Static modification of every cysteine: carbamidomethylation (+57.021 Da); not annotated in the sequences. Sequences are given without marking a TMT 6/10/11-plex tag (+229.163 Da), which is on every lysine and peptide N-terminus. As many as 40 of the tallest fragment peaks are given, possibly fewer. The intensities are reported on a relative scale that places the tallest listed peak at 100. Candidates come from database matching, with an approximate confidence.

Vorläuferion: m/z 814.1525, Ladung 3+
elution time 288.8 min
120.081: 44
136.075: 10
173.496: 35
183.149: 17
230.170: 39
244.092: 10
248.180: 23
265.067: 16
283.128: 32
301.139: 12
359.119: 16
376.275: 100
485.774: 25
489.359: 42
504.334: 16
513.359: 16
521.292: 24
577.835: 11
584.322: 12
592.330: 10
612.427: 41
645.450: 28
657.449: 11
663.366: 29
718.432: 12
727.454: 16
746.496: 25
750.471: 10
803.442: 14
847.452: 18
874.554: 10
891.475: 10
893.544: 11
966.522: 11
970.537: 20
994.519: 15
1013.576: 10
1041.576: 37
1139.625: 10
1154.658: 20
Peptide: GLLVDQDALVEALQTGVIK (99%)
Calculated mass: 2439.4354 Da | Intensity explained: 50% | Bond coverage: 11 of 18 | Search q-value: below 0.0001 | Source protein: Glyoxylate reductase/hydroxypyruvate reductase (LOC100157017, A0A8D0IXD5) | Protein positions: 263-281 | Taxon: Sus scrofa | Residues whose order the peaks leave open: G1-L3, Q6-D7, V10-L13, G16-V17
Identified fragments:
376.275 → y1+ +K
489.359 → y2+ +I
645.450 → y4+ +GV
746.496 → y5+ +T
874.554 → y6+ +Q
513.359 → b3+ +GLL
612.427 → b4+ +V
727.454 → b5+ +D
970.537 → b7+ +QD
1041.576 → b8+ +A
1154.658 → b9+ +L
1013.576 → a8+
244.092 → internal-DQ
359.119 → internal-DQD
230.170 → cleaved tag

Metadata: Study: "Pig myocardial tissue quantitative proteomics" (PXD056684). The sample analysed here came from Sus scrofa domesticus. Recorded for this sample: strain: Large White; material: myocardial tissue. Digestion enzyme: trypsin. The peptide ions were fragmented by HCD; the mass spectrometer was Orbitrap Fusion.